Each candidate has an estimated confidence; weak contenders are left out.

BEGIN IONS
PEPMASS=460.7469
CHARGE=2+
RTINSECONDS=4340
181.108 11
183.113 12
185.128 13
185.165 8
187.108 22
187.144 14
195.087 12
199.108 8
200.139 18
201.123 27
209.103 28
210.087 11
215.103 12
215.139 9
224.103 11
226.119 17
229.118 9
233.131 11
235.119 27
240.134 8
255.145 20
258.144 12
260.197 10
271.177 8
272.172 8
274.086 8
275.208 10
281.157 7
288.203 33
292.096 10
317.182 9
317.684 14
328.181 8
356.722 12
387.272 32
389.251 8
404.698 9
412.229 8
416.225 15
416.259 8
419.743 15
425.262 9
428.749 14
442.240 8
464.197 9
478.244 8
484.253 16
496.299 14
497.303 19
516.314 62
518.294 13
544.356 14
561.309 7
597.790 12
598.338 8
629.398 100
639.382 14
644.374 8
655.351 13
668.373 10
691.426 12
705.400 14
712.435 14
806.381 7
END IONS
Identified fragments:
mz,ion
288.20,y2+ +IR
387.27,y3+ +V
516.31,y4+ +E
629.40,y5+ +L
292.10,b3+ +GSM[Oxidation]
271.18,y2-NH3+
712.44,y6-CH4SO+
274.09,b3-H2O+
428.75,precursor-CH4SO++
Putative peptide: GSM[Oxidation]LEVIR
Probability: 99%
Also possible: n/a
Molecular formula: C38H69N11O13S | Theoretical neutral mass: 919.4797 Da | Mass error: -0.5 ppm | Bonds covered: 4 of 7 | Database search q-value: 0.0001 | Source protein: Peptide ABC transporter, permease protein (CT1631, Q8KBZ9) | Residues: 210-217 | Organism: Chlorobaculum tepidum

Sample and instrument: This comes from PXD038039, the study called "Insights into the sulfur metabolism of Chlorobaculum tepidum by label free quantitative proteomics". Taxonomy: Chlorobaculum tepidum TLS. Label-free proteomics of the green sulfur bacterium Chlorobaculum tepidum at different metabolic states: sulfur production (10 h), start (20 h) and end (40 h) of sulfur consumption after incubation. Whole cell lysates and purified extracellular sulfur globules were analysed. Protease: trypsin. Ions fragmented via HCD.